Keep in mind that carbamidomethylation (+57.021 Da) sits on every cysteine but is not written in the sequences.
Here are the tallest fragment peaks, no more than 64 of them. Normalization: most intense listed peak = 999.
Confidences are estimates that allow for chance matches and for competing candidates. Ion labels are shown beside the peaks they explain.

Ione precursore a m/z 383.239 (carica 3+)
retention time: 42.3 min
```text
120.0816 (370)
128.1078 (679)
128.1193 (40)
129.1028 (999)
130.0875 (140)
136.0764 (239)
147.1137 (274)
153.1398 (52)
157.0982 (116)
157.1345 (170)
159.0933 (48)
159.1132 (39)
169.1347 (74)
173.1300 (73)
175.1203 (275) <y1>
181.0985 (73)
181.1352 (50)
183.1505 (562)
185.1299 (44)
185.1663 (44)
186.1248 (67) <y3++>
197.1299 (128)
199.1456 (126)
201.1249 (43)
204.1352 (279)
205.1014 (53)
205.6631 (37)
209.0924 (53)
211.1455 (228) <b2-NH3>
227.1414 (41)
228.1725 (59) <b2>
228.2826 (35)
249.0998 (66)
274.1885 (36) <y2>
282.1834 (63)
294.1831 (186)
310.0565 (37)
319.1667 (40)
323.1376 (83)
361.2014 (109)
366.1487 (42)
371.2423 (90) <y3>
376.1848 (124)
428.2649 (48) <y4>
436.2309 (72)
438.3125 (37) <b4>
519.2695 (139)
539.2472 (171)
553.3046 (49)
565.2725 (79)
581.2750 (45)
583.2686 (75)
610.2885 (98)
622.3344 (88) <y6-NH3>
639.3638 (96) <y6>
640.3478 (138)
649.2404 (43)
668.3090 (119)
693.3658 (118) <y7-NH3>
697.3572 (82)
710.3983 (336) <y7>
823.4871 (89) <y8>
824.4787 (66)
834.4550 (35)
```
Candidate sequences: {"KVPIAQT(-18.01)GPVR": "highly likely, 85%"}
Mods: dehydration on T7
Molecular formula: C52H90N16O13
Monoisotopic mass: 1146.6873 Da
Backbone bonds with an ion: 8 of 10

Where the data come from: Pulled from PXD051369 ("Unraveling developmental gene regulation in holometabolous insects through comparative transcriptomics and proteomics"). Sample species: Bombyx mori. Experimental condition: material: whole animal; time: egg, freshly laid (white); stage: egg. Enzymatic digestion was performed using trypsin. Acquisition: HCD on Orbitrap Exploris 480.